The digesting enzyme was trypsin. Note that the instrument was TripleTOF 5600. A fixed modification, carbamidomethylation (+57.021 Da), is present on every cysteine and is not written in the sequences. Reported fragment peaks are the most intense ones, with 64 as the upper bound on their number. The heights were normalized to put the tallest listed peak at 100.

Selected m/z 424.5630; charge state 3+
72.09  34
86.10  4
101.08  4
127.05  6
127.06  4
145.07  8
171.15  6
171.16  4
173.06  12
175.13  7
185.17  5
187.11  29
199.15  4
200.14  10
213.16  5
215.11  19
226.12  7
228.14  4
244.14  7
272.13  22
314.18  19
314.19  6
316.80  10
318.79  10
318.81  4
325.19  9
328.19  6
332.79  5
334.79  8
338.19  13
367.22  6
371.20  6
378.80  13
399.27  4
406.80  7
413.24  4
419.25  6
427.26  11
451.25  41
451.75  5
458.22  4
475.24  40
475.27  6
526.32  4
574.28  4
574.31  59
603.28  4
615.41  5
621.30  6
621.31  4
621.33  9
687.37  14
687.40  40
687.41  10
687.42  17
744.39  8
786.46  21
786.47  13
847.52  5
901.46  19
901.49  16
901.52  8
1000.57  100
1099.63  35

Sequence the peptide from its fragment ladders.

For precursor m/z 424.5630 and charge 3+: neutral mass 1270.667 Da.

y series, read from the C-terminus, starting from water plus a proton (19.018):
y2 338.19: +319.17 = possibly R + Y (order not shown)
y3 475.24: +137.05 = H
y4 574.31: +99.07 = V
y5 687.40: +113.09 = L/I
y6 786.46: +99.06 = V
y7 901.49: +115.03 = D
y8 1000.57: +99.08 = V
y9 1099.63: +99.06 = V
Remaining mass between the last y ion and MH+: 172.04 = possibly D + G (order not shown)

We read the b series from the N-terminus, starting from a proton (1.007):
b? 272.13: +271.12 = possibly D + R (order not shown)
b? 371.20: +99.07 = V

The steps fix [172.04]VVDVLVH[319.17], where a mass stands for residues that they leave open. Mass does not tell L from I, so L stands for either.

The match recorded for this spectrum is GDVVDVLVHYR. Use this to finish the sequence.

GD weighs 172.048, for the gap of 172.04.
YR weighs 319.164, for the gap of 319.17.
Its calculated mass is 1270.667 Da, and the precursor gives 1270.667.

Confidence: 0.99
Annotation: 1000.57 (y8), 574.31 (y4), 451.25 (y7++), 687.40 (y5), 475.24 (y3), 1099.63 (y9), 187.11 (internal DV-CO), 272.13 (b3), 786.46 (y6), 215.11 (internal DV), 314.18 (internal DVV), 901.49 (y7), 338.19 (y2), 427.26 (internal VDVL), 145.07 (a2), 367.22 (y9+++), 328.19 (internal DVL), 371.20 (b4), 185.17 (internal VL-CO), 213.16 (internal VL), 451.75 (y7++ M+1), 413.24 (internal VVDV), 458.22 (y3-NH3)